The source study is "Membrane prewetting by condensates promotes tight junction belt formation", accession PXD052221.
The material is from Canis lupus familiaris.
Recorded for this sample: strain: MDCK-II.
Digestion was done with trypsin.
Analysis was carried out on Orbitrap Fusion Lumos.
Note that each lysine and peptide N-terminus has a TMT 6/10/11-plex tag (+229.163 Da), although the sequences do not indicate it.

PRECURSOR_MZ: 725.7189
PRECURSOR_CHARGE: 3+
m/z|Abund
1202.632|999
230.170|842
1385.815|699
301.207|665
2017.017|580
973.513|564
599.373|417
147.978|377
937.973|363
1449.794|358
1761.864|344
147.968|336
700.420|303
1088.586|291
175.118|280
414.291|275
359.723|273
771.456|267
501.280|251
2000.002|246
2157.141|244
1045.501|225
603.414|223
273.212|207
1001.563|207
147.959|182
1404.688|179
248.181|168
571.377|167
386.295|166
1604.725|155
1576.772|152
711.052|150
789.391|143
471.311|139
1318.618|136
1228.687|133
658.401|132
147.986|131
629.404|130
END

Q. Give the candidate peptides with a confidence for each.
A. ALGQTASDNSGPEDAKR, almost certain, 99%

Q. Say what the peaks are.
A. 175.118 y1; 230.170 tag ion; 273.212 a1; 301.207 b1; 359.723 y4^2+; 386.295 a2; 414.291 b2; 471.311 b3; 501.280 y7^2+; 571.377 a4; 599.373 b4; 603.414 y3; 700.420 b5; 771.456 b6; 937.973 y16^2+; 973.513 b8; 1001.563 y7; 1088.586 y8; 1202.632 y9; 1404.688 y11; 1576.772 y13; 1761.864 y15

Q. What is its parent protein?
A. Prealbumin-like fold domain-containing protein (LOC489992, A0A8C0NP90), residues 1199 to 1215.

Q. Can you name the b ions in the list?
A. b1, b2, b3, b4, b5, b6 and b8.

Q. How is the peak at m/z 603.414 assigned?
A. m/z 603.414 represents y3, namely the last 3 residues (AKR), charge 1+.

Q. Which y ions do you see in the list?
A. y1, y3, y4, y7, y8, y9, y11, y13, y15 and y16.